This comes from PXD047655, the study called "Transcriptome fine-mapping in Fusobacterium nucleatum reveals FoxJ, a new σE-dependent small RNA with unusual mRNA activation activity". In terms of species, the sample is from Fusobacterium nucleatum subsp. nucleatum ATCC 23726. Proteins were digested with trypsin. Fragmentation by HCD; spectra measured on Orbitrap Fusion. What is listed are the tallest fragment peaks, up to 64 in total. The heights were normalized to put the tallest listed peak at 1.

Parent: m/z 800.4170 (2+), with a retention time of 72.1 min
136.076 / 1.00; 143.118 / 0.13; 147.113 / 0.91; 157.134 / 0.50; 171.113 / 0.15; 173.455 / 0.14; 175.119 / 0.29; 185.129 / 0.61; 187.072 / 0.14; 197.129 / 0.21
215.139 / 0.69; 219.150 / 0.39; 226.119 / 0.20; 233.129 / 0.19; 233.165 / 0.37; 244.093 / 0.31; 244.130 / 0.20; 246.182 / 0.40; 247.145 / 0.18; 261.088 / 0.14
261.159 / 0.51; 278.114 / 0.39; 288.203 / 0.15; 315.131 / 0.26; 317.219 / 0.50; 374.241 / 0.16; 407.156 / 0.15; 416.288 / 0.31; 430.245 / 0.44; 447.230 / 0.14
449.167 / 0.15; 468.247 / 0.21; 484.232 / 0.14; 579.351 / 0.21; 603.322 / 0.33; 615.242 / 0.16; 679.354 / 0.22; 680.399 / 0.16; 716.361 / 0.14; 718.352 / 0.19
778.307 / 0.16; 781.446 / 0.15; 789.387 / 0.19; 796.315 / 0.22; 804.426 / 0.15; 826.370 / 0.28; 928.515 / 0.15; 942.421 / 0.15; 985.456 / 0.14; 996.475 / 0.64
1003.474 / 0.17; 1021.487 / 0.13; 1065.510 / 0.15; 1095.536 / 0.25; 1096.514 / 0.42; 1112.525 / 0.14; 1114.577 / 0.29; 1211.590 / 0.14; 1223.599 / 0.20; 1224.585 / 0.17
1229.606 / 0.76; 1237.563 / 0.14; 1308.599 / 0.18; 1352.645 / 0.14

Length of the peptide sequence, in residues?
Peptide length = 14 residues.

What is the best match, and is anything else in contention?
ELKDGEFTTYVAVK (0.99)

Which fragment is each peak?
Y immonium 136.08 | y1 147.11 | a2 215.14 | y2 246.18 | y3 317.22 | y4 416.29 | int(DGEF) 449.17 | b4-H2O 468.25 | y5 579.35 | y12 2+ 679.35 | y6 680.40 | y7 781.45 | y8 928.52 | b9-H2O 1003.47 | b9 1021.49 | y10 1114.58 | y11-H2O 1211.59 | y11 1229.61